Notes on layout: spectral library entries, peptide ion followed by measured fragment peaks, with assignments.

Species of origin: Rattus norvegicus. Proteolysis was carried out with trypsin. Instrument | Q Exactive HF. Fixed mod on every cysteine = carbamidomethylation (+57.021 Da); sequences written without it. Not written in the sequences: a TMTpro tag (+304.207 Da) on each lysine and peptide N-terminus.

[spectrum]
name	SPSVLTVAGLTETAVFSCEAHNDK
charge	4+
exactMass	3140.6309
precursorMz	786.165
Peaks
* (110.071 61) = imm. H
* (120.081 50) = imm. F
* (136.076 31)
* (197.128 40)
* (230.170 40)
* (233.180 31)
* (305.214 54) = whole tag
* (323.225 37)
* (348.257 80)
* (376.251 95)
* (392.246 46) = b1+
* (418.298 58)
* (440.283 40)
* (451.320 136) = y1+
* (489.336 135)
* (531.382 52)
* (538.352 71)
* (558.320 40) = b3-H2O+
* (566.346 33) = y2+
* (576.331 78) = b3+
* (602.420 252)
* (645.462 33)
* (657.388 36) = b4-H2O+
* (659.441 46)
* (673.457 1000)
* (675.400 250) = b4+
* (680.392 75) = y3+
* (716.463 166)
* (724.431 107)
* (758.546 96)
* (788.484 151) = b5+
* (817.449 96) = y4+
* (829.547 130)
* (871.521 341) = b6-H2O+
* (888.485 37) = y5+
* (889.532 158) = b6+
* (894.538 61)
* (928.615 53)
* (970.590 145) = b7-H2O+
* (988.604 42) = b7+
* (1031.596 28)
* (1059.637 65) = b8+
* (1116.658 60) = b9+
* (1177.559 48) = y7+
* (1264.591 106) = y8+
* (1359.717 31)
* (1411.656 158) = y9+
* (1510.728 105) = y10+
* (1581.765 72) = y11+
* (1663.925 44)
* (1682.811 86) = y12+
* (1782.068 56)
* (1811.853 54) = y13+
* (1826.986 32)
* (1912.902 74) = y14+
* (1928.035 60)
* (2085.144 28)
* (2154.046 34) = y17+
* (2213.167 38)
* (2304.266 62)
* (2417.348 31)
* (2980.641 73)
* (2984.655 38)
* (3140.772 210)
Est. probability: 99%

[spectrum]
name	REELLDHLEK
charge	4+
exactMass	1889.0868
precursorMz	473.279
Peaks
* (110.071 360) = imm. H
* (215.139 15)
* (230.170 12)
* (305.214 24) = whole tag
* (388.288 14)
* (451.320 135) = y1+
* (562.352 36) = y2-H2O+
* (580.362 221) = y2+
* (693.447 59) = y3+
* (702.375 20) = b3-NH3+
* (719.401 40) = b3+
* (815.458 13) = b4-NH3+
* (830.505 17) = y4+
* (832.485 36) = b4+
* (899.460 20)
* (900.460 85)
* (903.471 24)
* (904.472 52)
* (917.574 20) = a5+
* (930.461 27)
* (945.569 42) = b5+
* (962.596 34)
* (988.611 47)
* (1012.534 27)
* (1037.520 19)
* (1038.522 30)
* (1040.531 13)
* (1043.569 11) = b6-NH3+
* (1060.595 1000) = b6+
* (1152.657 10)
* (1169.659 110) = a7+
* (1179.641 54) = b7-H2O+
* (1197.654 257) = b7+
* (1282.743 16) = y8-H2O+
* (1310.738 15) = b8+
* (1439.779 30) = b9+
* (1457.797 16)
* (1585.888 21)
* (1657.922 13)
* (1660.932 17)
* (1711.942 13)
* (1729.960 25)
* (1732.968 32)
Est. probability: 99%

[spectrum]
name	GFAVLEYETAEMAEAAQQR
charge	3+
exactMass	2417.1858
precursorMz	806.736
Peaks
* (110.071 27)
* (120.081 55) = imm. F
* (136.076 417) = imm. Y
* (145.097 28) = int(TA-CO)
* (159.092 27)
* (173.092 49) = int(TA)
* (175.119 95) = y1+
* (201.087 56) = int(AE)
* (213.087 37)
* (243.134 89) = int(LE)
* (247.108 26)
* (265.117 50) = int(EY-CO)
* (286.151 39) = y2-NH3+
* (293.113 91) = int(EY)
* (302.098 26)
* (302.134 47) = int(ETA)
* (303.177 54) = y2+
* (305.214 36) = whole tag
* (323.225 35)
* (332.127 26) = int(AEM)
* (376.150 124)
* (431.236 92) = y3+
* (451.320 121)
* (490.256 24)
* (502.273 142) = y4+
* (509.304 65) = b2+
* (526.215 67)
* (546.358 30)
* (562.351 36)
* (573.310 228) = y5+
* (579.378 97)
* (580.342 297) = b3+
* (639.298 34)
* (651.416 43) = a4+
* (652.398 37)
* (678.446 60)
* (679.410 852) = b4+
* (702.353 246) = y6+
* (761.484 136)
* (773.390 378) = y7+
* (781.442 97)
* (792.493 554) = b5+
* (850.462 31)
* (893.542 33) = a6+
* (904.430 341) = y8+
* (921.536 1000) = b6+
* (980.508 56)
* (997.516 138)
* (1015.460 42) = y9-H2O+
* (1033.473 324) = y9+
* (1084.600 188) = b7+
* (1097.588 130)
* (1104.510 201) = y10+
* (1168.625 151)
* (1205.558 202) = y11+
* (1213.642 118) = b8+
* (1296.680 85) = b9-H2O+
* (1314.690 69) = b9+
* (1316.587 35) = y12-H2O+
* (1334.600 80) = y12+
* (1367.720 89) = b10-H2O+
* (1497.662 41) = y13+
* (2443.370 38)
* (2613.478 56)
Est. probability: 99%

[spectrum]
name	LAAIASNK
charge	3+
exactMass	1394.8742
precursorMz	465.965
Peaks
* (110.071 16)
* (115.050 13)
* (115.086 18)
* (120.081 12)
* (143.118 14)
* (155.081 13)
* (157.061 19)
* (157.133 13) = int(AI-CO)
* (159.076 22) = int(AS)
* (172.108 14)
* (175.119 17)
* (185.128 12) = int(AI)
* (194.647 21)
* (201.123 13)
* (202.082 23) = int(SN)
* (226.119 18)
* (230.170 31)
* (233.180 19)
* (280.690 13)
* (305.214 113) = whole tag
* (374.236 20)
* (386.245 14)
* (388.288 94)
* (390.303 34) = a1+
* (418.298 126) = b1+
* (444.293 26)
* (451.320 212) = y1+
* (461.304 31)
* (461.341 12) = a2+
* (487.323 26)
* (489.335 354) = b2+
* (506.326 15)
* (532.377 65) = a3+
* (548.336 56) = y2-NH3+
* (559.370 36)
* (560.372 1000) = b3+
* (565.362 155) = y2+
* (581.352 39)
* (589.363 14)
* (612.348 14)
* (617.360 12)
* (635.367 45) = y3-NH3+
* (645.462 41) = a4+
* (652.395 194) = y3+
* (662.380 13)
* (673.456 291) = b4+
* (678.404 161)
* (705.421 28) = y4-H2O+
* (706.404 27) = y4-NH3+
* (723.432 90) = y4+
* (744.492 76) = b5+
* (772.484 121)
* (789.435 23)
* (806.463 16)
* (865.491 14)
* (868.501 15)
* (903.516 17)
* (940.611 23)
* (960.536 43)
* (968.605 27)
* (1025.627 122)
* (1110.716 14)
* (1138.711 20)
* (1267.759 28)
Est. probability: 99%